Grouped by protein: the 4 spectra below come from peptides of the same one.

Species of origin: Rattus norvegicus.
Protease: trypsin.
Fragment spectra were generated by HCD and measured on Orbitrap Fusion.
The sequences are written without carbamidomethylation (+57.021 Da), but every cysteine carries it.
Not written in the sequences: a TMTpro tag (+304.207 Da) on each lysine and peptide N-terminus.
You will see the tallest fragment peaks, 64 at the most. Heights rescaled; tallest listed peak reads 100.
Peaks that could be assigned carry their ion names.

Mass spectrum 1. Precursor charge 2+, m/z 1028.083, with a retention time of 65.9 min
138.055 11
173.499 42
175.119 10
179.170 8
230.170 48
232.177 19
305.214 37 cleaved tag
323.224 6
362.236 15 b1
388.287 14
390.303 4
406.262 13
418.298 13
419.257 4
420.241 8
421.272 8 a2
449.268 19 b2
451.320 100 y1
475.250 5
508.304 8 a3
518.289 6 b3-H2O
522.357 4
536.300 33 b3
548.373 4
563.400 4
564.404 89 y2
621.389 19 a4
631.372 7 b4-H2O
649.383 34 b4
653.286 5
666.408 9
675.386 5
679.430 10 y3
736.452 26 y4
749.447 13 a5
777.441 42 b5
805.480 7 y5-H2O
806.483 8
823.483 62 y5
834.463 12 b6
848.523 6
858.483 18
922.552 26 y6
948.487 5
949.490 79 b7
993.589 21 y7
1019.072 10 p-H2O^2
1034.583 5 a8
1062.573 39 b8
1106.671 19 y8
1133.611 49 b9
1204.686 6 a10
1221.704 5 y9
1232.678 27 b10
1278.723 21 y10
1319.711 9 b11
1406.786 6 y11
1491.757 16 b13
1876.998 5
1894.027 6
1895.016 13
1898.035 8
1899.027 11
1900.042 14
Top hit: GSSLQGDLAVSGDIK (near certain, 99%)

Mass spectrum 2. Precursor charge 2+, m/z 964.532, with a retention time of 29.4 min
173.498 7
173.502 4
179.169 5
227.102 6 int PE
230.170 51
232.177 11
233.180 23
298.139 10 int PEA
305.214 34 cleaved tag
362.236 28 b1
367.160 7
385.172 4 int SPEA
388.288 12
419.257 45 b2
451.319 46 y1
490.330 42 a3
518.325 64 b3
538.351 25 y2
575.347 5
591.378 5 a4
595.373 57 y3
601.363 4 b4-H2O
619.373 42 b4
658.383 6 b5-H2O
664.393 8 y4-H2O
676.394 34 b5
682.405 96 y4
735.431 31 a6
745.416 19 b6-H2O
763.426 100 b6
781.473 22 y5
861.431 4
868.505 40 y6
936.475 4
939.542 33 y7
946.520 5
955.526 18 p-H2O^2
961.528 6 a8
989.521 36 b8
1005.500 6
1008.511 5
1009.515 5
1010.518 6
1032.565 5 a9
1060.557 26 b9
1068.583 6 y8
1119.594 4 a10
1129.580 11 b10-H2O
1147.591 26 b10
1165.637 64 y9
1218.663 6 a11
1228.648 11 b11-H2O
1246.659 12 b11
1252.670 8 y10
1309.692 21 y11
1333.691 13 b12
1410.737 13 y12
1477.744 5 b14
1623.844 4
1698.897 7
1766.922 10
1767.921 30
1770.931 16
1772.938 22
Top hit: GGVTGSPEASVSGSK (near certain, 99%)

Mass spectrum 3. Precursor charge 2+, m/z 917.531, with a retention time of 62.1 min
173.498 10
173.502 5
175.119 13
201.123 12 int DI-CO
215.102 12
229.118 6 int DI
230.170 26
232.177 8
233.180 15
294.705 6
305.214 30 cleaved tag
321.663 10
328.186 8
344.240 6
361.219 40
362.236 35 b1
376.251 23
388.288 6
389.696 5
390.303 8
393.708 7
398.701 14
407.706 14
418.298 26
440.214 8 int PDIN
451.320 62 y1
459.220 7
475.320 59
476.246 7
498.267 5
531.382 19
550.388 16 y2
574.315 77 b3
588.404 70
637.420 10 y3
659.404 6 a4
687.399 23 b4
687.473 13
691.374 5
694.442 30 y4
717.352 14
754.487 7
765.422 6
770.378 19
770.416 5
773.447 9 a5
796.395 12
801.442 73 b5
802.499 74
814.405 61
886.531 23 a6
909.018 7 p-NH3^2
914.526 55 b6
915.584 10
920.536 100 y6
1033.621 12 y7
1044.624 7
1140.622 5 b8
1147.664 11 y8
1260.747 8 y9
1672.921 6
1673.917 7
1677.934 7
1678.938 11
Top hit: GPDINLPEGSVK (near certain, 99%)

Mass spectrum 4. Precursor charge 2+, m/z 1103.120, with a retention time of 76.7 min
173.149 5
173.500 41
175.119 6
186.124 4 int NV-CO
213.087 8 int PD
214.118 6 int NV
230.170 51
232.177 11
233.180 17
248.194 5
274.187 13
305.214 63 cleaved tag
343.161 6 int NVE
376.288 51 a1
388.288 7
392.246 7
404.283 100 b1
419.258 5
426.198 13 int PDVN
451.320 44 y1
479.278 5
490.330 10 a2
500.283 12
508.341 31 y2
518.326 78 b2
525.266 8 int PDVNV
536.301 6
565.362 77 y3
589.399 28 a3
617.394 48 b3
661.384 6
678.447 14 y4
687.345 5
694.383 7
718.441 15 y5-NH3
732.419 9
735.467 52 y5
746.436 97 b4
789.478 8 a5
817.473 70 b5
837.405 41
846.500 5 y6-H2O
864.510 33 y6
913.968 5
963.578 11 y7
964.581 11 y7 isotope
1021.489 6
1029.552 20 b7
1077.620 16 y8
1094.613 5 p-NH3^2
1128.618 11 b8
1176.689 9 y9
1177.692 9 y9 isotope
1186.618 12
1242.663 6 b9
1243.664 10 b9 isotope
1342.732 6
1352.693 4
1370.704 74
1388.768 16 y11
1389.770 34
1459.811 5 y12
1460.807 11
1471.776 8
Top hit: VNVEAPDVNVEGLGGK (near certain, 99%)

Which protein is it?
AHNAK nucleoprotein (Ahnak, A0ABK0LFP9).